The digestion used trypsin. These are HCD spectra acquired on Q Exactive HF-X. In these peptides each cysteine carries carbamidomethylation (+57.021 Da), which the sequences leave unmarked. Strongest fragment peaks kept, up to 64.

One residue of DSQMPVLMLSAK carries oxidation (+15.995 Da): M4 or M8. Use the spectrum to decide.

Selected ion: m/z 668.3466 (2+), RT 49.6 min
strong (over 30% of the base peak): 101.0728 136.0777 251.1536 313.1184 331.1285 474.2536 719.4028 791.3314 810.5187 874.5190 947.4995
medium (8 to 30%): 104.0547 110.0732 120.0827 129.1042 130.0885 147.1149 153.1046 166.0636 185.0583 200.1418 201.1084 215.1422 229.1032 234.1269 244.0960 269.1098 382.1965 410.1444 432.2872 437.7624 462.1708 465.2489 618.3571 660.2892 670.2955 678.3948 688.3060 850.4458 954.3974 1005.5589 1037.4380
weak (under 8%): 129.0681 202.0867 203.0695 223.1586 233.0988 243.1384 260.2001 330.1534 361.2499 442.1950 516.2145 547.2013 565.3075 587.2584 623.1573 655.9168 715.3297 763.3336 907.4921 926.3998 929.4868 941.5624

The position is M8, as in DSQMPVLM(ox)LSAK. Putting the modification on M8 matches y(8)^2+ at 437.7624, y(6) at 678.3948 and y(8) at 874.5190; putting it on M4 does not.

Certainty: confident, 99%
Annotated peaks:
| m/z | ion |
|---|---|
| 101.07 | immonium Q |
| 104.05 | immonium M |
| 129.10 | y(1)-18 |
| 130.09 | y(1)-17 |
| 147.11 | y(1) |
| 185.06 | b(2)-18 |
| 200.14 | y(2)-18 |
| 203.07 | b(2) |
| 313.12 | b(3)-18 |
| 331.13 | b(3) |
| 437.76 | y(8)^2+ |
| 462.17 | b(4) |
| 565.31 | y(5) |
| 678.39 | y(6) |
| 810.52 | y(8)-64 |
| 874.52 | y(8) |
| 941.56 | y(9)-64 |
| 1005.56 | y(9) |